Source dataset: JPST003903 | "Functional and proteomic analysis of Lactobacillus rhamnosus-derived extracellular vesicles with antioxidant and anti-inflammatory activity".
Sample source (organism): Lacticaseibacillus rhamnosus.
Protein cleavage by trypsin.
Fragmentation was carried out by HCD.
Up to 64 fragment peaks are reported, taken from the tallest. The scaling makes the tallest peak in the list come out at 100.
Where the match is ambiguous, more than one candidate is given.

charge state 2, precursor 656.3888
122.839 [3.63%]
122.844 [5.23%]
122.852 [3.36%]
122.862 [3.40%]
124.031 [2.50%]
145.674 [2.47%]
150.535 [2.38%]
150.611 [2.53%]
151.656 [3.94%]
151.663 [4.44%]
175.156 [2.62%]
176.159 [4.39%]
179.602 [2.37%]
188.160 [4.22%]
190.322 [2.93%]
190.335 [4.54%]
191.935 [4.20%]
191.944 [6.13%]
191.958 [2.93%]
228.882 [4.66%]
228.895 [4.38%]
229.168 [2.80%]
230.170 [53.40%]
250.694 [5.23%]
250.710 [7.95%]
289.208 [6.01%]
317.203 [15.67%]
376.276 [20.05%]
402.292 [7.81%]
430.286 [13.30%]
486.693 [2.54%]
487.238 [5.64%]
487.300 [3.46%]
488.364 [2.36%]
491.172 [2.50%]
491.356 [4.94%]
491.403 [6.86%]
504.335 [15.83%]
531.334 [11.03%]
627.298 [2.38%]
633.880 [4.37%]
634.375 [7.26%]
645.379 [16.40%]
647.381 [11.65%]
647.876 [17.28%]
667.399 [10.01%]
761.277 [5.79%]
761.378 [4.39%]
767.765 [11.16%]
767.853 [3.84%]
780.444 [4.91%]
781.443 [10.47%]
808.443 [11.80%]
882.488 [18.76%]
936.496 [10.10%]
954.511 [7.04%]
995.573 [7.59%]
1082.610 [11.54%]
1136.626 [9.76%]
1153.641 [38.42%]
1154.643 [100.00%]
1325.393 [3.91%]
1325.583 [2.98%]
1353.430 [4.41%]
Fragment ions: 376.276 is y1+ +K(+229.16); 504.335 is y2+ +Q; 667.399 is y3+ +Y; 781.443 is y4+ +N; 882.488 is y5+ +T; 995.573 is y6+ +L; 317.203 is b1+ +(+229.16)-S; 430.286 is b2+ +L; 531.334 is b3+ +T; 645.379 is b4+ +N; 808.443 is b5+ +Y; 936.496 is b6+ +Q; 289.208 is a1+; 402.292 is a2+; 780.444 is a5+; 647.381 is prec-H2O++; 647.876 is prec-NH3++; 230.170 is cleaved tag
Assignment: (+229.16)-SLTNYQK(+229.16)
Probability: 99%
Chemical formula: C53[13C]8H100N12[15N]2O17 | Theoretical neutral mass: 1310.7600 Da | Precursor mass error: +2.3 ppm | Share of listed intensity explained: 44% | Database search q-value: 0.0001 | Observed mass: 1310.763 Da | Residues the ladder does not order: none